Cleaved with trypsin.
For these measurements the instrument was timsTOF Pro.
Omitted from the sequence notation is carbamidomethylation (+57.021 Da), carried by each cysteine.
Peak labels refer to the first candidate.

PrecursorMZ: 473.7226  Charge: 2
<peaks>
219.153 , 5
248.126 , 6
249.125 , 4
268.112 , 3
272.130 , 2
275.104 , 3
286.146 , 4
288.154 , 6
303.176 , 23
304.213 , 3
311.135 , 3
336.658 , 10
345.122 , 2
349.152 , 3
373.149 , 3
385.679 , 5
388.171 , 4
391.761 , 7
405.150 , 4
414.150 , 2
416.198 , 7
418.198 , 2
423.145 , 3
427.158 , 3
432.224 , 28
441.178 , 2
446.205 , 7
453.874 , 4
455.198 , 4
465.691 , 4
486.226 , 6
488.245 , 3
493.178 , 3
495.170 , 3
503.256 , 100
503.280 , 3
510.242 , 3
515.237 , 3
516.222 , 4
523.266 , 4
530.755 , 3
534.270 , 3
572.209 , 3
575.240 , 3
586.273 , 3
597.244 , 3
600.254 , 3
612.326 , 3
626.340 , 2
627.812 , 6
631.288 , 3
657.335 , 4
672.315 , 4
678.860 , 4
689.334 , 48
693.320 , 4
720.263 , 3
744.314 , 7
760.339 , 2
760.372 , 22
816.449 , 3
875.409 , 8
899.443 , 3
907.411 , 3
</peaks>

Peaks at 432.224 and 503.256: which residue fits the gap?
The difference is 71.032, which corresponds to alanine (A), residue mass 71.037.

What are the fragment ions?
303.176 y3, 432.224 y4, 503.256 y5, 689.334 y6, 760.372 y7, 486.226 y5-NH3, 336.658 y6-NH3++, 373.149 int. DAW

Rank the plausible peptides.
{"ADAWAEAGR": 0.99}